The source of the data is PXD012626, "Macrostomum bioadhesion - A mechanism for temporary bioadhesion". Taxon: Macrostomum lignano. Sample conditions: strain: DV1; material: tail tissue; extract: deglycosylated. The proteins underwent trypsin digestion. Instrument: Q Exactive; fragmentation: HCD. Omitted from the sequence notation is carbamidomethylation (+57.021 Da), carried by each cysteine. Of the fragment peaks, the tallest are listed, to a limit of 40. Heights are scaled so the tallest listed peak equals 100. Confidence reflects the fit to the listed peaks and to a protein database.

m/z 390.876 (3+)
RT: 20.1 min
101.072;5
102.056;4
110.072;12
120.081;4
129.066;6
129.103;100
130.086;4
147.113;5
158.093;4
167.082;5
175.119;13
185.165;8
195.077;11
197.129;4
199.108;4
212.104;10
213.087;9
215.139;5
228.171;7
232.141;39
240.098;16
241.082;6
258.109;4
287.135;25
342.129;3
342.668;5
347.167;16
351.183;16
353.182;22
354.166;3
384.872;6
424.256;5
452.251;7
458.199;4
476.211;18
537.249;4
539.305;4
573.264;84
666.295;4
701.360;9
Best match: QELVKPEDGR
Est. probability: 99%
Alternative assignments: -
Modified residues: none
Formula: C49H83N15O18
Calculated monoisotopic mass: 1169.6041 Da
Neutral mass: 1169.606 Da
Residues whose order the peaks leave open: Q1-E2, L3-V4
Fragment matches: 175.119 y1 +R, 232.141 y2 +G, 347.167 y3 +D, 476.211 y4 +E, 573.264 y5 +P, 287.135 y5 2+, 701.360 y6 +K, 351.183 y6 2+, 258.109 b2 +QE, 158.093 y1-NH3, 458.199 y4-H2O, 342.668 y6-NH3 2+, 240.098 b2-H2O, 241.082 b2-NH3, 353.182 b3-H2O, 354.166 b3-NH3, 452.251 b4-H2O, 101.072 a1, 384.872 precursor-H2O 3+, 228.171 internal VK, 342.129 internal PED, 102.056 immonium E